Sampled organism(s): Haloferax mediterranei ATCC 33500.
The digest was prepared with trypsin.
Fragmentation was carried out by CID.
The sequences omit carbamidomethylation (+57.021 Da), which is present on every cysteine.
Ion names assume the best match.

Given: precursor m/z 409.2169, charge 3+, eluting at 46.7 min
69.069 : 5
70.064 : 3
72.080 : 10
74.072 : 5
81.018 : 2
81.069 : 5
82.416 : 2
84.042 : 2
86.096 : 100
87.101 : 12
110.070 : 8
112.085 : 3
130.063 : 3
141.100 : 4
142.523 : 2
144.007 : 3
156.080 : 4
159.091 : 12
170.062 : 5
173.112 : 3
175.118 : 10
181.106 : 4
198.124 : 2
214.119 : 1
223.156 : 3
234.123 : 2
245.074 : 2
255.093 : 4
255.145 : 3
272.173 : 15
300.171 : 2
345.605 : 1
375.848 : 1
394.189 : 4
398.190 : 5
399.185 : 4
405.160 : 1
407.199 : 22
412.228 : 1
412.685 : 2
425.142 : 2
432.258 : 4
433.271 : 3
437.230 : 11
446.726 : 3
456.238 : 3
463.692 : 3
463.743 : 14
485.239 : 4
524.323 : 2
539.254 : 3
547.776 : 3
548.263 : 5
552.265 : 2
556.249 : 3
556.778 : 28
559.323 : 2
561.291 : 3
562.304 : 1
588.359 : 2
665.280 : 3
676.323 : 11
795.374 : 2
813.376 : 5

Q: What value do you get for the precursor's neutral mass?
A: 1224.629 Da, the result of (m/z minus 1.00728) times 3.

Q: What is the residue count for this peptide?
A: Length: 10 residues.

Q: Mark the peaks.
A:
  175.118 y1 +R
  432.258 y4 +SGL
  561.291 y5 +E
  676.323 y6 +D
  813.376 y7 +H
  407.199 y7^2
  463.743 y8^2 +L
  556.778 y9^2 +W
  300.171 b2 +IW
  795.374 y7-H2O
  398.190 y7-H2O^2
  547.776 y9-H2O^2
  548.263 y9-NH3^2
  272.173 a2
  437.230 internal WLH
  86.096 imm. L/I
  110.070 imm. H
  112.085 imm. R-NH3
  159.091 imm. W
  87.101 imm. L/I isotope

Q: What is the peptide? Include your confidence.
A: IWLHDESGLR (prob. 99%)

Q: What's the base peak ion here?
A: Peak m/z 86.096 -> imm. L/I: the immonium ion of leucine or isoleucine.

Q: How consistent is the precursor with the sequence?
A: theoretical_mz=409.2157; error=+3.1 ppm.